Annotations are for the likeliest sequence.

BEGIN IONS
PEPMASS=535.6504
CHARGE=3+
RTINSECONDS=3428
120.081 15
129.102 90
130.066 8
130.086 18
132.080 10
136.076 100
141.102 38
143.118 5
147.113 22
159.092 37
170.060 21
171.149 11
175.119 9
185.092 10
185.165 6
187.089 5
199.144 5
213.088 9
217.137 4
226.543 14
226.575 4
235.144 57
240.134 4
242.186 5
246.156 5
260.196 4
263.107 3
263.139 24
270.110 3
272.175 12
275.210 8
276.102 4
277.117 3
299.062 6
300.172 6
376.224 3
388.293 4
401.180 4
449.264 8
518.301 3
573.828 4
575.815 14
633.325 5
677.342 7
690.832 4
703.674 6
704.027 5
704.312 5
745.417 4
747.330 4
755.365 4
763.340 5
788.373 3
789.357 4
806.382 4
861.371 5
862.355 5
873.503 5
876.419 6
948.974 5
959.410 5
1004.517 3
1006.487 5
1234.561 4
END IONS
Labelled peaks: 175.119: y1 +R | 745.417: y6 | 573.828: y10++ | 199.144: b2 +VV | 171.149: a2 | 120.081: immonium F
Call: VVFLTATKETLVQR (fairly confident, 90%)
Modified residues: none
Formula: C73H125N19O21
Monoisotopic mass: 1603.9297 Da
Matched intensity: 7%
Cleavages seen: 4 of 13
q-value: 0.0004
Observed mass: 1603.929 Da
Order taken from the database: F3-L4, T5-K8, E9-Q13

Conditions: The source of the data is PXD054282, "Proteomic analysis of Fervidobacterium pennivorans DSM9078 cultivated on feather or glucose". Material from Fervidobacterium pennivorans DSM 9078 was analysed. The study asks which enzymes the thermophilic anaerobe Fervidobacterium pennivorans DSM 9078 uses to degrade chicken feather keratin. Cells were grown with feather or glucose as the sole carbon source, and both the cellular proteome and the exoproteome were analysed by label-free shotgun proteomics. Sample conditions: strain: DSM 9078; genome: CP003260. The proteins underwent trypsin digestion. The spectra were recorded on Orbitrap Exploris 480.